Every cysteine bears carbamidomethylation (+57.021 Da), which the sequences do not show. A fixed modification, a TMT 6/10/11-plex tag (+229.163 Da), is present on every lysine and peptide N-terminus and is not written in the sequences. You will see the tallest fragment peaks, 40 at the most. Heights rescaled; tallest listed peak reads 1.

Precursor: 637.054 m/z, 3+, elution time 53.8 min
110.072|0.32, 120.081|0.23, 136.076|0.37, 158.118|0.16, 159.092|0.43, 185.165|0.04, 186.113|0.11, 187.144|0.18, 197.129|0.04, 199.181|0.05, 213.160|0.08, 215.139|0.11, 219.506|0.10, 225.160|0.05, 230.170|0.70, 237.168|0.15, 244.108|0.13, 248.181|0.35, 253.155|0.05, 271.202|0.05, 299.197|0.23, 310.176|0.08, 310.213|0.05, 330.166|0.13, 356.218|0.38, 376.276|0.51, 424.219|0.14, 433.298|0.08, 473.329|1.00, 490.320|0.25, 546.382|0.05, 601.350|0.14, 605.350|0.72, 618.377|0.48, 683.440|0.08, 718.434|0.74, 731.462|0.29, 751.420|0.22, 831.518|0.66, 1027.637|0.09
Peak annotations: 120.081 [immonium F], 136.076 [immonium Y], 187.144 [internal-LT-CO], 197.129 [internal-LT-H2O], 215.139 [internal-LT], 230.170 [tag ion], 237.168 [y2 2+], 330.166 [internal-TLD], 376.276 [y1], 473.329 [y2], 490.320 [b2], 605.350 [b3], 618.377 [y3-H2O], 718.434 [b4], 751.420 [y4], 831.518 [b5], 1027.637 [b7-H2O]
First choice: FLDILLTLDYPK [99%]
Modified residues: only the fixed ones | Molecular formula: C87[13C]8H151N15[15N]2O23 | Calculated monoisotopic mass: 1908.1378 Da | Explained intensity: 66% | From protein: Procollagen-lysine,2-oxoglutarate 5-dioxygenase 2 (PLOD2, O00469) | Taxon: Homo sapiens | Residues whose order the peaks leave open: F1-L2, L6-L8, D9-Y10

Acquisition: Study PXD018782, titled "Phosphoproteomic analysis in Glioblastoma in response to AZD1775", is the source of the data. The sample material stems from Homo sapiens. Protease used: trypsin. For these spectra the fragmentation method was HCD.